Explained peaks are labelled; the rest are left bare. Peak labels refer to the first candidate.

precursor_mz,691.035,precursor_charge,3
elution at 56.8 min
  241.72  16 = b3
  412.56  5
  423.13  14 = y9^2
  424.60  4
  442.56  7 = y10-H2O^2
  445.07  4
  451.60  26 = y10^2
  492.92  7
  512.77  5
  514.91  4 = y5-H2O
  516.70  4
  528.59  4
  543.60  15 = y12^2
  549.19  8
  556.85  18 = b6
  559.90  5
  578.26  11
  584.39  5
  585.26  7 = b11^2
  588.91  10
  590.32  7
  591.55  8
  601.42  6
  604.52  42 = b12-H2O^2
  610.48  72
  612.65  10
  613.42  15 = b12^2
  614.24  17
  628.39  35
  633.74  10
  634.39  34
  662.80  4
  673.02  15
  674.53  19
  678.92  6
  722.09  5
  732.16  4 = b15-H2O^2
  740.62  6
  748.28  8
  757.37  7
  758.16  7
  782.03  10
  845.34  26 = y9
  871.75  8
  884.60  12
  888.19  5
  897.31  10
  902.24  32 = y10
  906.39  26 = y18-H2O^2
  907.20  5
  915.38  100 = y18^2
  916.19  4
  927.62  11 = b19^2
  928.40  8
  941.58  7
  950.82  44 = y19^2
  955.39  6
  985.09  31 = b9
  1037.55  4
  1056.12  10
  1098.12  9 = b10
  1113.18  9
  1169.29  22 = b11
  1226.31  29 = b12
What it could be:
* GLAPFAEWLLAGPTGGSVEAK 90%
Modified residues: none; Theoretical neutral mass: 2070.0786 Da; Intensity explained: 53%; Backbone bonds with an ion: 8 of 20; Source protein: S1 motif domain-containing protein (C8U37_10567, A0A2T5IMY0); Observed mass: 2070.083 Da; Order not shown by the fragments: G1-L2, P4-A6, E7-L9, P13-E19, A20-K21

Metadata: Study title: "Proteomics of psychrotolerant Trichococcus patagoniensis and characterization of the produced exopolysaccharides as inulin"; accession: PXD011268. Derived from Trichococcus patagoniensis. Sample conditions: strain: DSM 18806T; material: cells; treatment: growth at 30 °C; extract: French press lysate, in-gel tryptic digest; fraction: gel slice a. Digest: trypsin. Run on LTQ Orbitrap, fragmented with CID. Fragment masses are of low resolution, good to about 0.5 m/z.